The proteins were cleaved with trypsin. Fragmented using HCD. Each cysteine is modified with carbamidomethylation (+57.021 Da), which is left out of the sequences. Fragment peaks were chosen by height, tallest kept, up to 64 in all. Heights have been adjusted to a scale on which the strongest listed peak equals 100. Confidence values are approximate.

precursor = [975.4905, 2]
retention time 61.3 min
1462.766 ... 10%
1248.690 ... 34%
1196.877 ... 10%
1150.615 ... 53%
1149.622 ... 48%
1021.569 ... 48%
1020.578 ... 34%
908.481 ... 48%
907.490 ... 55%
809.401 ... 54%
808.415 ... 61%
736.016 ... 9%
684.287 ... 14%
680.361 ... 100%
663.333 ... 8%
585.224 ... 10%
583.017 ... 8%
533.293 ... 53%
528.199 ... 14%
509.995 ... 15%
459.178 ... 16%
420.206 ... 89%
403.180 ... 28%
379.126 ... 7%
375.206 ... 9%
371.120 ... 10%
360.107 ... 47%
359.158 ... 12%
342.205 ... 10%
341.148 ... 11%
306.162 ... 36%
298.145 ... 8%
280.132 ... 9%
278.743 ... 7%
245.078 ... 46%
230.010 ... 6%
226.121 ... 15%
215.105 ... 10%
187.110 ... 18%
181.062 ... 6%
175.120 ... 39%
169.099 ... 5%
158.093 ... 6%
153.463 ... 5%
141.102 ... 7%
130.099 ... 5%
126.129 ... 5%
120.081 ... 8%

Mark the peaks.
y1 +R 175.120 | y2 +M 306.162 | y3 +N 420.206 | y4 +L 533.293 | y5 +F 680.361 | y6 +Q 808.415 | y7 +V 907.490 | y8 +L 1020.578 | y9 +E 1149.622 | y10 +V 1248.690 | y12 +DV 1462.766 | b4 359.158 | y1-NH3 158.093 | y3-NH3 403.180 | y5-NH3 663.333 | b3-H2O 226.121 | b4-H2O 341.148 | b6-H2O 585.224 | b7-H2O 684.287 | int SV-H2O 169.099 | int SV 187.110 | int VD 215.105 | int DE 245.078 | int VEL 342.205 | int DED 360.107 | int VQF 375.206 | int VDED 459.178 | imm. F 120.081 | y9+i 1150.615

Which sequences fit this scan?
GSVDEDVVELVQFLNMR (confident, 99%)

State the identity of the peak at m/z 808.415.
The ion at m/z 808.415 is y6, corresponding to the last 6 residues (QFLNMR), charge 1+.

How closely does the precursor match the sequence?
A theoretical m/z of 975.4855 puts the error at +5.1 ppm.